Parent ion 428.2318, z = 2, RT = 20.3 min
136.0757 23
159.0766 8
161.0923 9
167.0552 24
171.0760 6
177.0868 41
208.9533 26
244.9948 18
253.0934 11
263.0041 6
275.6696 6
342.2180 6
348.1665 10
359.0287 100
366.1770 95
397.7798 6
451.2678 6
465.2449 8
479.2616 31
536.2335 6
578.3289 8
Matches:
- IDHLVTSA, near certain, 98%
Modifications: none | Precursor mass error: -0.9 ppm | Share of listed intensity explained: 48% | Bonds covered: 4 of 7 | From protein: D-arabinitol dehydrogenase ArbD, putative (AFUA_5G08900, Q4WUL7) | Precursor neutral mass: 854.449 Da | Termini: one end was not made by the enzyme
Interpreted peaks: 159.0766 y2-H2O, 177.0868 y2, 253.0934 internal-DH, 348.1665 b3-H2O, 366.1770 b3, 451.2678 a4, 465.2449 internal-DHLV, 479.2616 b4, 578.3289 b5

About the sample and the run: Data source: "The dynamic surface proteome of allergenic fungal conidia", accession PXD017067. Experimental condition: material: resting conidia. The proteins underwent trypsin digestion. Which instrument? Q Exactive.